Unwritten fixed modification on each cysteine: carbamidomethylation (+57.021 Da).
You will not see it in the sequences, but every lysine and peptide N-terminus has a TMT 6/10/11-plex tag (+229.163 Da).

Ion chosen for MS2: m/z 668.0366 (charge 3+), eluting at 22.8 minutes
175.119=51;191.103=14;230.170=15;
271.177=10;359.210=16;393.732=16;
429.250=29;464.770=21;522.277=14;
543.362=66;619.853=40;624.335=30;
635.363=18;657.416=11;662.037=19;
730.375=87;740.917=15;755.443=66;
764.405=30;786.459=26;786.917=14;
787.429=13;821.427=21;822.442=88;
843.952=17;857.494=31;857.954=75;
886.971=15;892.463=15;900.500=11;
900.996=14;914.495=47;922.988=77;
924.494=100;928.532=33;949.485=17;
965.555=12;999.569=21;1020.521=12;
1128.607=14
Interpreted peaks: y1 (175.12), intact tag (230.17), y2-NH3 (271.18), b1 (359.21), b2 (522.28), y5 (543.36), y13²⁺ (619.85), b10²⁺ (624.34), b3 (635.36), precursor-H2O³⁺ (662.04), b12²⁺ (730.38), y15²⁺ (740.92), y7 (755.44), b4 (764.41), b13²⁺ (786.92), b5 (821.43), b14²⁺ (822.44), b15²⁺ (857.95), b6 (892.46), b16²⁺ (914.50), b7 (949.49), y9-NH3 (965.56), b8 (1020.52)
Ranked matches: {"EYLEGAGAARPDIAALR": "secure"}
Modified residues: only the fixed ones
Chemical formula: C85[13C]4H145N24[15N]O27
Theoretical neutral mass: 2001.0846 Da
Precursor error: +1.7 ppm
Bond coverage: 14 of 16
Species: Chlamydomonas reinhardtii
Order not shown by the fragments: A9-R10, P11-D12

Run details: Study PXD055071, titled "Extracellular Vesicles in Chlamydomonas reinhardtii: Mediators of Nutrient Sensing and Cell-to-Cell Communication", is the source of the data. Taxonomy: Chlamydomonas reinhardtii. Recorded for this sample: material: extracellular vesicles from culture medium. Proteolytic enzyme: trypsin. The peptide ions were fragmented by HCD; the mass spectrometer was Orbitrap Fusion.